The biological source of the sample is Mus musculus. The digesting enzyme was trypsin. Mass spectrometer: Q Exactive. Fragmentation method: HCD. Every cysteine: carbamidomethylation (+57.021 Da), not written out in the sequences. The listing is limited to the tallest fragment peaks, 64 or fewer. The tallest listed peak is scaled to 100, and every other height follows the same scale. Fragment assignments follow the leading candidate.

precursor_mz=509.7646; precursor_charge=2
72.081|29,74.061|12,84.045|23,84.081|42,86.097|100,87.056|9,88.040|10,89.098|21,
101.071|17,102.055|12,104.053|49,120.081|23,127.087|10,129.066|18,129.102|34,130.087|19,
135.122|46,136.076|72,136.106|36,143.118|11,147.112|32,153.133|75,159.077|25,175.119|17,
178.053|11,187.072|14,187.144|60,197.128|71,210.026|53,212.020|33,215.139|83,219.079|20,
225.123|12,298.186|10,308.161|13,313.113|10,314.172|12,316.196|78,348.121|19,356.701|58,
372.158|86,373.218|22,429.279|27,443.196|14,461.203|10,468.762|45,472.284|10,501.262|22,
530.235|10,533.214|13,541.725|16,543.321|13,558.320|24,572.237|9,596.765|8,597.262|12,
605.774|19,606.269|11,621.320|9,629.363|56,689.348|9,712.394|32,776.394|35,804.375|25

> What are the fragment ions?
| m/z | ion |
|---|---|
| 84.045 | immonium E-H2O |
| 86.097 | immonium L/I |
| 102.055 | a1+ |
| 104.053 | immonium M |
| 135.122 | y1-H2O+ |
| 136.076 | immonium Y |
| 136.106 | y1-NH3+ |
| 153.133 | y1+ |
| 215.139 | a2+ |
| 219.079 | internal M[Oxidation]A |
| 225.123 | b2-H2O+ |
| 298.186 | y2-H2O+ |
| 314.172 | internal AEI |
| 316.196 | y2+ |
| 348.121 | internal M[Oxidation]AE |
| 372.158 | b3-H2O+ |
| 429.279 | y3+ |
| 443.196 | b4-H2O+ |
| 461.203 | b4+ |
| 558.320 | y4+ |
| 572.237 | b5-H2O+ |
| 629.363 | y5+ |
| 712.394 | y6-CH4SO+ |
| 776.394 | y6+ |

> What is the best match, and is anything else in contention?
1. EIM[Oxidation]AEIYK[Label:13C(6)] 99%